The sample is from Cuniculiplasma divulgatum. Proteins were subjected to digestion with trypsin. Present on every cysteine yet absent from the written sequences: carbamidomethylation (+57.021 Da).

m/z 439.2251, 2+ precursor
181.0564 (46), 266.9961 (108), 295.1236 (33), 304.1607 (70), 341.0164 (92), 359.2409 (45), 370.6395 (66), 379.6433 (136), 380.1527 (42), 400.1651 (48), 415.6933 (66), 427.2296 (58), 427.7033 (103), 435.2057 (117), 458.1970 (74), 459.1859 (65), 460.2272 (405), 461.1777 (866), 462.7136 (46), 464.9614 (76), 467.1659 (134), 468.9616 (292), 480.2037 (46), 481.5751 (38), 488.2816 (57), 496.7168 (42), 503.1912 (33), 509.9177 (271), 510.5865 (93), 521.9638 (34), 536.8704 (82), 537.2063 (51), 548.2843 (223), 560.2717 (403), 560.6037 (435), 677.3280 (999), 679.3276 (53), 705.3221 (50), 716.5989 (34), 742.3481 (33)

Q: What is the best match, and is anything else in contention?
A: {"SIEIMER": "very likely"}

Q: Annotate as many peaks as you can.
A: 304.1607 -> y2+; 435.2057 -> y3+; 548.2843 -> y4+; 677.3280 -> y5+

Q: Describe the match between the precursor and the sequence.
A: Calculation gives m/z 439.2260, hence an error of -2.1 ppm.

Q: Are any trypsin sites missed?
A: No missed cleavages.

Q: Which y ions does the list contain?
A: y2, y3, y4 and y5.